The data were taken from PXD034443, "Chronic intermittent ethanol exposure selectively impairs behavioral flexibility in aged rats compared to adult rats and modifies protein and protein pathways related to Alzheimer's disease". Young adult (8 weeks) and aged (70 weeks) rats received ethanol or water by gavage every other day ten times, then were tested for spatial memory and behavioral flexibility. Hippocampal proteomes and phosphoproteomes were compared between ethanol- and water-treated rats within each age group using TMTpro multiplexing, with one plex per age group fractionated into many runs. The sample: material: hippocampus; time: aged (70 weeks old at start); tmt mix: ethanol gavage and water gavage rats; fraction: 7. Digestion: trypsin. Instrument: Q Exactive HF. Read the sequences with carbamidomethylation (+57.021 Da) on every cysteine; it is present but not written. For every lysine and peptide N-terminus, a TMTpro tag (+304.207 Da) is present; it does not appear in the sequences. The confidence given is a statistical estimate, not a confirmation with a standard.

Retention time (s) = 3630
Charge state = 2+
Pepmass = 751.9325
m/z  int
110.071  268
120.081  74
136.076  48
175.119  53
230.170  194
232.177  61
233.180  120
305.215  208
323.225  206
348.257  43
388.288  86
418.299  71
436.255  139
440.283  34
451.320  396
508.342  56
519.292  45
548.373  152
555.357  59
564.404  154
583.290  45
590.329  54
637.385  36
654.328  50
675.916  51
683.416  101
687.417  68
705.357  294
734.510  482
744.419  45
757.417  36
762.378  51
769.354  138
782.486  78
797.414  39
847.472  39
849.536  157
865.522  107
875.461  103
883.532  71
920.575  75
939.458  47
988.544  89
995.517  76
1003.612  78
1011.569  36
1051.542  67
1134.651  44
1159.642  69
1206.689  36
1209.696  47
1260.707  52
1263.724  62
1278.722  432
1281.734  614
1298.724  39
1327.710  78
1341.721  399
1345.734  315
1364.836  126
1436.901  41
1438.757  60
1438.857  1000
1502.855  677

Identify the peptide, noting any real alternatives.
MM(+15.99)AN(+0.98)GILK (confidence 0.98)

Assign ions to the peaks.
[(1502.855, "p"), (734.510, "y4"), (451.320, "y1"), (705.357, "b4-CH4SO"), (305.215, "whole tag"), (849.536, "y5"), (564.404, "y2"), (436.255, "b1"), (769.354, "b4"), (875.461, "b6-CH4SO"), (988.544, "b7-CH4SO"), (1003.612, "y7-CH4SO"), (920.575, "y6"), (590.329, "b3-CH4SO"), (762.378, "b5-CH4SO"), (654.328, "b3"), (939.458, "b6"), (519.292, "b2-CH4SO"), (583.290, "b2")]